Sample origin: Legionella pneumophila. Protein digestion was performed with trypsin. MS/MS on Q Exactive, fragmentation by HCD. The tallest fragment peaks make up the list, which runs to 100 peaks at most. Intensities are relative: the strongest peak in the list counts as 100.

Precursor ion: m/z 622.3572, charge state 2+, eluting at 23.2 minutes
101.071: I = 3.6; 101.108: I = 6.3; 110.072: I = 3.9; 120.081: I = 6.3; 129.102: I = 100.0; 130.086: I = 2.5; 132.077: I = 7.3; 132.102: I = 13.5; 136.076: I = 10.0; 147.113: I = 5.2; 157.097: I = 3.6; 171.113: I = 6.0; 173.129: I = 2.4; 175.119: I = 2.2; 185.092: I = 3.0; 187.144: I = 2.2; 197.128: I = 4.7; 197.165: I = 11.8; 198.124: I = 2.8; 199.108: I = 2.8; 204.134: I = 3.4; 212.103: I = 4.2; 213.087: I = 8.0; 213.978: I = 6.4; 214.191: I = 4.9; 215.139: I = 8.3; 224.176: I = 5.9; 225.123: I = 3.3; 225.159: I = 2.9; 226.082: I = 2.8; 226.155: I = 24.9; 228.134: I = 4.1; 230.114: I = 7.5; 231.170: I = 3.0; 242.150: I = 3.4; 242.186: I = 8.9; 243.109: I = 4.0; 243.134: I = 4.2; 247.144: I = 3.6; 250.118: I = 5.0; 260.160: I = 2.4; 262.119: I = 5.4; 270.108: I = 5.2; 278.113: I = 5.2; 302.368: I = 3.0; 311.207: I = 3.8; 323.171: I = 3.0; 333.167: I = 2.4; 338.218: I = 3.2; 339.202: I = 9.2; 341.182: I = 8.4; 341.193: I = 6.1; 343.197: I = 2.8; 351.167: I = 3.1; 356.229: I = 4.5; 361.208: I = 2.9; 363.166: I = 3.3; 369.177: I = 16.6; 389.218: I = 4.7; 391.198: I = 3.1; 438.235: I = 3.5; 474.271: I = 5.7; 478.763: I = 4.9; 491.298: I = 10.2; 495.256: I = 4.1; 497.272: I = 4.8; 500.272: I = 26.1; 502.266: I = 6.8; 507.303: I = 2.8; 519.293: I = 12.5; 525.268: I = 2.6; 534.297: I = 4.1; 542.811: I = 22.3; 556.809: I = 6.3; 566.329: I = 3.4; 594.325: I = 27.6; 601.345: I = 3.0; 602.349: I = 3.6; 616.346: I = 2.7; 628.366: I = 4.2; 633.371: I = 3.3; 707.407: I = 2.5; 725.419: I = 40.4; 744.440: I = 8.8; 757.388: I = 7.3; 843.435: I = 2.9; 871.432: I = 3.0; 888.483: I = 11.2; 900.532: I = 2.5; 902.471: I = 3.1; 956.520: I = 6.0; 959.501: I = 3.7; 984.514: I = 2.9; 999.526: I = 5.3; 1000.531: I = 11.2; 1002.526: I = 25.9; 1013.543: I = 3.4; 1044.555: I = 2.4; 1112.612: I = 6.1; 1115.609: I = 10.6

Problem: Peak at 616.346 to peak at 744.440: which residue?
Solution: The distance between the peaks is 128.094, which fits the residue mass of lysine (K), 128.095.

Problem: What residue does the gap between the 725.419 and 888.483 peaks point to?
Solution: A gap of 163.064 fits tyrosine (Y), residue mass 163.063.

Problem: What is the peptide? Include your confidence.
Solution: KINYPKPDGVL (99%)

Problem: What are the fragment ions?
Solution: 132.102 [y1], 231.170 [y2], 500.272 [y5], 628.366 [y6], 725.419 [y7], 888.483 [y8], 1002.526 [y9], 1115.609 [y10], 242.186 [b2], 356.229 [b3], 519.293 [b4], 616.346 [b5], 744.440 [b6], 956.520 [b8], 478.763 [b8++], 1013.543 [b9], 1112.612 [b10], 556.809 [b10++], 707.407 [y7-H2O], 984.514 [y9-H2O], 224.176 [b2-H2O], 225.159 [b2-NH3], 338.218 [b3-H2O], 339.202 [b3-NH3], 502.266 [b4-NH3], 101.108 [a1], 214.191 [a2], 491.298 [a4], 270.108 [internal PDG], 341.182 [internal KPD], 369.177 [internal PDGV], 389.218 [internal YPK], 391.198 [internal INY], 438.235 [internal PKPD], 495.256 [internal PKPDG], 594.325 [internal PKPDGV], 136.076 [immonium Y]

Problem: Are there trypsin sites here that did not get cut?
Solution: 1 altogether: after K1.